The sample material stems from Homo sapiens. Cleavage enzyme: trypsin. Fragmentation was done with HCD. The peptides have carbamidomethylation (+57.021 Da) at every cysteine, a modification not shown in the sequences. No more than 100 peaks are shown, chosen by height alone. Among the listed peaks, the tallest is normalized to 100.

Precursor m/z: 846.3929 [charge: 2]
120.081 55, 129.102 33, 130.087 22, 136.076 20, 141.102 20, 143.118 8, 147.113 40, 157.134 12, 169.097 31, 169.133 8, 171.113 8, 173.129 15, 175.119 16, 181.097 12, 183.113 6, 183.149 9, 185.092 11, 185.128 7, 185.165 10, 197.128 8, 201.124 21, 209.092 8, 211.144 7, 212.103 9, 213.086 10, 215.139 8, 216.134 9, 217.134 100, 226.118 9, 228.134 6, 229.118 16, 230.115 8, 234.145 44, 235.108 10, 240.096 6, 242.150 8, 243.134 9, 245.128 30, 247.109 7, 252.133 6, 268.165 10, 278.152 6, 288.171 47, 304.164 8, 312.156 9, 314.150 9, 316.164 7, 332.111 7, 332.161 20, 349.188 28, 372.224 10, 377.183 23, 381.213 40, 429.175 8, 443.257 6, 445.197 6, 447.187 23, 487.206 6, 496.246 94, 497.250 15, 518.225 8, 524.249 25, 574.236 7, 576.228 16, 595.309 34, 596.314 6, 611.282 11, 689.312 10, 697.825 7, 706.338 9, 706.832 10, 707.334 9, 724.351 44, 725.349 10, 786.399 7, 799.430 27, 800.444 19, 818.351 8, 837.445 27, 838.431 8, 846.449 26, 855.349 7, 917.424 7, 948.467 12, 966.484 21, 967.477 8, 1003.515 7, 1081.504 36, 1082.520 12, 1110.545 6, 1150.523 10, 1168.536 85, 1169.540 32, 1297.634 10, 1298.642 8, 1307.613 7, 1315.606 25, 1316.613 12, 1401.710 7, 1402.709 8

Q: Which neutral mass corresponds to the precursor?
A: 1690.771 Da, the result of (m/z minus 1.00728) times 2.

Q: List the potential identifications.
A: (pyro)-QPAPFSDEIEVDFSK (99%)

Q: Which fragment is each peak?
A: 217.134 is int(PF-CO) | 1168.536 is y10 | 120.081 is imm. F | 724.351 is y6 | 234.145 is y2 | 381.213 is y3 | 147.113 is y1 | 1081.504 is y9 | 595.309 is y5 | 129.102 is y1-H2O | 1169.540 is y10 M+1 | 169.097 is int(PA) | 245.128 is int(PF) | 349.188 is a4 | 1315.606 is y11 | 524.249 is b5 | 447.187 is int(PFSD) | 377.183 is b4 | 130.087 is y1-NH3 | 966.484 is y8 | 201.124 is int(EV-CO) | 332.161 is int(PFS) | 141.102 is int(PA-CO) | 576.228 is int(PFSDE) | 229.118 is int(EV) | 948.467 is y8-H2O | 181.097 is a2 | 1316.613 is y11 M+1 | 611.282 is b6 | 1150.523 is y10-H2O | 725.349 is y6 M+1 | 235.108 is int(FS) | 706.832 is y12^2 | 689.312 is int(PFSDEI) | 707.334 is y12^2 M+1 | 243.134 is int(EI) | 314.150 is int(PFS-H2O) | 216.134 is y2-H2O | 706.338 is y6-H2O | 215.139 is int(EI-CO) | 209.092 is b2 | 332.111 is int(SDE) | 855.349 is b8 | 697.825 is y12-H2O^2 | 316.164 is int(APF) | 252.133 is a3 | 596.314 is y5 M+1 | 487.206 is int(DEIE)

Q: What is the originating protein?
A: Choline-phosphate cytidylyltransferase A (PCYT1A, P49585), residues 43 to 57.